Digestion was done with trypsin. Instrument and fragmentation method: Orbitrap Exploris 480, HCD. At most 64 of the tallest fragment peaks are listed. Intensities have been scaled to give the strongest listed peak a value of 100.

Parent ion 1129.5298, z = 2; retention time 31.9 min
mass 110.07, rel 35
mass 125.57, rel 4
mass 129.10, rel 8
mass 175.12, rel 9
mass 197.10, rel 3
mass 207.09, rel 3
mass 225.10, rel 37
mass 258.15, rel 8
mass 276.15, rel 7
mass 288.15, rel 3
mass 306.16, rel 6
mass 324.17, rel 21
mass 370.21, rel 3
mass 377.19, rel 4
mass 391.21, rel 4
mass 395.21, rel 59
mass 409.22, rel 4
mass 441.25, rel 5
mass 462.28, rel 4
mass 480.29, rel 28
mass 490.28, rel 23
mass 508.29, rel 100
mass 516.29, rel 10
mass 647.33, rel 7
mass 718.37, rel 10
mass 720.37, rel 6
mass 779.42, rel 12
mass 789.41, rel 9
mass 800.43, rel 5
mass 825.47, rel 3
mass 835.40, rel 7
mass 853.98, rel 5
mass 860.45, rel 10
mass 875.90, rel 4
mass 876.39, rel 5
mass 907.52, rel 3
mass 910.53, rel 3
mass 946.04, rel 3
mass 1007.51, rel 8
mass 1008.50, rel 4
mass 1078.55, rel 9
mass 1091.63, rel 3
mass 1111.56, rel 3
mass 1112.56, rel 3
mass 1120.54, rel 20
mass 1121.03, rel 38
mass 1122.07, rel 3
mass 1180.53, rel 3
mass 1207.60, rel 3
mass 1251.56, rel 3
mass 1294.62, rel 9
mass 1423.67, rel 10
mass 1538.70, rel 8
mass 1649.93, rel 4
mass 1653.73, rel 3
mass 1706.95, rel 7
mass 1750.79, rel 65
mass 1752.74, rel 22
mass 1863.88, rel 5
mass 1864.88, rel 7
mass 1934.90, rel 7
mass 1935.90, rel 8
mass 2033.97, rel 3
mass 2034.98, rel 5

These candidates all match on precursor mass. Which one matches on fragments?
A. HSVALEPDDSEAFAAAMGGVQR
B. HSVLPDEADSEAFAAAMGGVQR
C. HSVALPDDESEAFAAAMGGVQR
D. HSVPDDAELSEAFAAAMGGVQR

Option: C; peptide: HSVALPDDESEAFAAAMGGVQR.

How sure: firm
Ions assigned:
110.07: H immonium
175.12: y1+
197.10: a2+
207.09: b2-H2O+
225.10: b2+
258.15: internal SVA
306.16: b3-H2O+
324.17: b3+
377.19: b4-H2O+
395.21: b4+
480.29: a5+
490.28: b5-H2O+
508.29: b5+
516.29: y5+
647.33: y6+
718.37: y7+
720.37: b7+
789.41: y8+
835.40: b8+
860.45: y9+
875.90: y17++
876.39: y17++ isotope
1007.51: y10+
1078.55: y11+
1120.54: precursor-H2O++
1121.03: precursor-NH3++
1180.53: b11+
1207.60: y12+
1251.56: b12+
1294.62: y13+
1423.67: y14+
1538.70: y15+
1653.73: y16+
1750.79: y17+
1863.88: y18+
1864.88: y18+ isotope
1934.90: y19+
1935.90: y19+ isotope
2033.97: y20+
2034.98: y20+ isotope